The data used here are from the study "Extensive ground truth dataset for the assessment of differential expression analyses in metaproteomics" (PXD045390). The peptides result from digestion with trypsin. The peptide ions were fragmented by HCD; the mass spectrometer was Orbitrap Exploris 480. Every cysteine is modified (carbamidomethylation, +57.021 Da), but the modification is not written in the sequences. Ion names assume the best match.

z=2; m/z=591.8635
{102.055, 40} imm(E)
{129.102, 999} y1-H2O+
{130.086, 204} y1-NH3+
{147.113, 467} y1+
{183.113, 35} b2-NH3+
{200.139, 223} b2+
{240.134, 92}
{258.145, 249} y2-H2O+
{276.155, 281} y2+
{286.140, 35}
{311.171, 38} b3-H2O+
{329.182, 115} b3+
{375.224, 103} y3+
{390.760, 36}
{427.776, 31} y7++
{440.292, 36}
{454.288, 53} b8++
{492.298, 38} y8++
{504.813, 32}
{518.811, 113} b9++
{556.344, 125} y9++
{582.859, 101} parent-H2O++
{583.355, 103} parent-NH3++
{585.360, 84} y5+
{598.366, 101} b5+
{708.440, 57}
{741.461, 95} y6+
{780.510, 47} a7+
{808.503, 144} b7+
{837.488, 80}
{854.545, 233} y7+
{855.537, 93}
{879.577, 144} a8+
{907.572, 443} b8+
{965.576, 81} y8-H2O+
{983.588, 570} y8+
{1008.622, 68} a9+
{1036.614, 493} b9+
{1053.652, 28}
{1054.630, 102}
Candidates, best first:
1. AKEIRPIVEK: firm
Theoretical neutral mass: 1181.7132 Da; Precursor mass error: -0.6 ppm; Share of listed intensity explained: 91%; Bonds covered: 8 of 9; Neutral mass: 1181.712 Da